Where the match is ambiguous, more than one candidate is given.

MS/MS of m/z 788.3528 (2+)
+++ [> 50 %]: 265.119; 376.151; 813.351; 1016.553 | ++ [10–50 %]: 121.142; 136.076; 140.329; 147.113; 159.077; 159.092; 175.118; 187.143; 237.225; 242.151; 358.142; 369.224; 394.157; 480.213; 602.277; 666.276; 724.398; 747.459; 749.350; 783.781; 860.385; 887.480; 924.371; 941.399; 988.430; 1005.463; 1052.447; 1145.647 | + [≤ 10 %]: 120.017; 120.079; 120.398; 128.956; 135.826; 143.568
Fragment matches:
mz,ion
147.11,y1
480.21,y4
666.28,y6
813.35,y7
941.40,y8
394.16,b3
602.28,y6-64
749.35,y7-64
924.37,y8-17
1005.46,y9-64
1052.45,y9-17
376.15,b3-18
265.12,a2
242.15,int. LQ
120.08,imm(F)
136.08,imm(Y)
Shortlist:
1) EYTLQQFGEM[Oxidation]ADK | very strong
PTMs: oxidation on M10
Chemical formula: C68H102N16O25S
Calculated monoisotopic mass: 1574.6923 Da
Precursor mass error: -0.8 ppm
Matched intensity: 52%
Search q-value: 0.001
Observed mass: 1574.691 Da
Order not shown by the fragments: E1-T3, L4-Q5, G8-E9, M10-D12

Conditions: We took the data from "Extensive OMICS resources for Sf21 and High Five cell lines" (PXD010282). The study covers Spodoptera frugiperda and Trichoplusia ni. Sample conditions: strain: High Five; material: cells; extract: tryptic peptides, high pH reversed-phase prefractionated; method: MaxQuant Andromeda peak list, HCD FTMS. The proteins were cleaved with trypsin. Peaks come from MaxQuant's processed lists, in which most multiply charged fragments are given as 1+.